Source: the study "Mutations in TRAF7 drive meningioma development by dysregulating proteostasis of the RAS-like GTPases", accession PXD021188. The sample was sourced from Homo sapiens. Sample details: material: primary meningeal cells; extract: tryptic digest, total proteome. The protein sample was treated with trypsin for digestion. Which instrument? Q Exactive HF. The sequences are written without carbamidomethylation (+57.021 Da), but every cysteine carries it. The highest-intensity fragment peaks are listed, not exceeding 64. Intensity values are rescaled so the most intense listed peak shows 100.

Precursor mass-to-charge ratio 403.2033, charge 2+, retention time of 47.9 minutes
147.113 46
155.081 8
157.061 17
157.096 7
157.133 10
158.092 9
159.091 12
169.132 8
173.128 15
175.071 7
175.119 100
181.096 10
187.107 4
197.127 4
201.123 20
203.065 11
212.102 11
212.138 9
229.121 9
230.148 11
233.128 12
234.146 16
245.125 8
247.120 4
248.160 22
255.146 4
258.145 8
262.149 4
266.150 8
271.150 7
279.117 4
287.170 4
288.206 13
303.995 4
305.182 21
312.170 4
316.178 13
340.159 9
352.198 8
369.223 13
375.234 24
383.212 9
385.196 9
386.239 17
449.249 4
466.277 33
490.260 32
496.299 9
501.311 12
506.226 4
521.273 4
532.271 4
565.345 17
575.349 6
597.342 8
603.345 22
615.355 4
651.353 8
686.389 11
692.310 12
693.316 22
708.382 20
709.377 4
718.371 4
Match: SDIDISR (0.80) / SDIDLSR (0.05) / SDLDLSR (0.05)
These differ only by I and L, which have the same mass.
Observed mass: 804.392 Da
Matched peaks under the best match: y1 = 175.119 | y4 = 490.260 | y3 = 375.234 | y5 = 603.345 | b2 = 203.065 | y1-17 = 158.092 | y2-17 = 245.125 | a2 = 175.071 | y6 = 718.371 | y2 = 262.149